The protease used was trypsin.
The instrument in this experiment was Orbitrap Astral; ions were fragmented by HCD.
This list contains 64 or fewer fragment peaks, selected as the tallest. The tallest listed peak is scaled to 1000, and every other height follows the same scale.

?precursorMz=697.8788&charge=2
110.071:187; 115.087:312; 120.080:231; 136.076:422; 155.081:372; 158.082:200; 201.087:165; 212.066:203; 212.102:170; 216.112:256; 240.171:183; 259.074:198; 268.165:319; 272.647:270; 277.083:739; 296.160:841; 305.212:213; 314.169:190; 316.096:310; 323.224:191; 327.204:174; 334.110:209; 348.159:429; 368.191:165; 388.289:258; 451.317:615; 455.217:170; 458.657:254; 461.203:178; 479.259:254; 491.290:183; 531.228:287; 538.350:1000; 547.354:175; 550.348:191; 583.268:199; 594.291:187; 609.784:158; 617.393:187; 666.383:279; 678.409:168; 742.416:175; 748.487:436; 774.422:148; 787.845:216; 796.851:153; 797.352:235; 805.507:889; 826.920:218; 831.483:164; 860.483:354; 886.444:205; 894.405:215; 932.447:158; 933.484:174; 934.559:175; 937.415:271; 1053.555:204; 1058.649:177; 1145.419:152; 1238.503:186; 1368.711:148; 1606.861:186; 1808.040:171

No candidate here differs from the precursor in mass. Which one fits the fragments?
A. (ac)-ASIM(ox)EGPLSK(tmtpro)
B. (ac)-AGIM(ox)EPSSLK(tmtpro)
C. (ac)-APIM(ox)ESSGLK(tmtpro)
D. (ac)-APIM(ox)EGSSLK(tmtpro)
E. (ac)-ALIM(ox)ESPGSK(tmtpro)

Answer: A, (ac)-ASIM(ox)EGPLSK(tmtpro).

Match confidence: 99%
Annotated peaks: 201.087 is b2; 268.165 is internal-GPL; 296.160 is b3-H2O; 305.212 is whole tag; 314.169 is b3; 348.159 is internal-SIM(ox); 451.317 is y1; 461.203 is b4; 538.350 is y2; 583.268 is b6-CH4SO; 748.487 is y4; 805.507 is y5; 934.559 is y6